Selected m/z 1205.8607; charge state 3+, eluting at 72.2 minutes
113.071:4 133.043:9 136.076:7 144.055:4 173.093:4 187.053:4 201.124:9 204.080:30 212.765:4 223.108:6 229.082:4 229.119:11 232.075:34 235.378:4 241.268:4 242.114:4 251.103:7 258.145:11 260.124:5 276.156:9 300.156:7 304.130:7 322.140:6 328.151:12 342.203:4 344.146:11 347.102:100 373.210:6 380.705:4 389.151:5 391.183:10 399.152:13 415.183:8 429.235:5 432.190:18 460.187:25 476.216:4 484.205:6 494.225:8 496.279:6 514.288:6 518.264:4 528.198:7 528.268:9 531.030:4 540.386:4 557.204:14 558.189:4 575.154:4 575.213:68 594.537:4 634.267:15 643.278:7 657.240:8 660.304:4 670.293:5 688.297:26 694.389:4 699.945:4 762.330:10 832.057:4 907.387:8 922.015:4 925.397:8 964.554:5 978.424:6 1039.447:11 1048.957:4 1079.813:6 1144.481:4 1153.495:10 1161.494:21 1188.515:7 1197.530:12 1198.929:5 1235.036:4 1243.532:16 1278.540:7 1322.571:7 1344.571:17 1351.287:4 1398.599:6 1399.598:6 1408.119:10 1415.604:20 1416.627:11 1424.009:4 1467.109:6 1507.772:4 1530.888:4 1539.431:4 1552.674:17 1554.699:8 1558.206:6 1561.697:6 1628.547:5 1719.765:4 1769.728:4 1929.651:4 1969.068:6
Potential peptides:
1. C[+57.0215]ADIDIITASYAPEGDEEIHATGFNYQNEDEK	99%
Intensity explained: 71%
Cleavages seen: 18 of 31
Observed mass: 3614.560 Da
Peak identities: 133.043 = a1; 136.076 = imm. Y; 173.093 = int TA; 201.124 = int DI-CO; 204.080 = a2; 223.108 = int SY-CO; 229.119 = int DI; 232.075 = b2; 242.114 = int TAS-H2O; 251.103 = int SY; 258.145 = y2-H2O; 260.124 = int TAS; 276.156 = y2; 300.156 = int ADI; 304.130 = int ASY-H2O; 322.140 = int ASY; 342.203 = int IDI; 344.146 = int DID; 347.102 = b3; 373.210 = int ITAS; 391.183 = y3; 399.152 = int PEGD; 415.183 = int ADID; 432.190 = a4; 460.187 = b4; 528.198 = int PEGDE; 557.204 = b5-H2O; 575.213 = b5; 634.267 = y5; 657.240 = int PEGDEE; 660.304 = a6; 670.293 = b6-H2O; 688.297 = b6; 762.330 = y6; 907.387 = y7-H2O; 925.397 = y7; 1039.447 = y8; 1161.494 = y20(2+); 1188.515 = y21-NH3(2+); 1243.532 = y10; 1278.540 = y22(2+); 1344.571 = y11; 1398.599 = y12-NH3; 1399.598 = y25-NH3(2+); 1408.119 = y25(2+); 1415.604 = y12; 1552.674 = y13; 1719.765 = y31-NH3(2+)

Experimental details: The sample was taken from Homo sapiens. Experimental condition: clinical group: histologically normal; time: adult; material: frontal cortex; extract: basic reversed-phase peptide fractionation; method: basic reversed-phase fractionation, LTQ Orbitrap Elite; fraction: 02. Ions fragmented via HCD.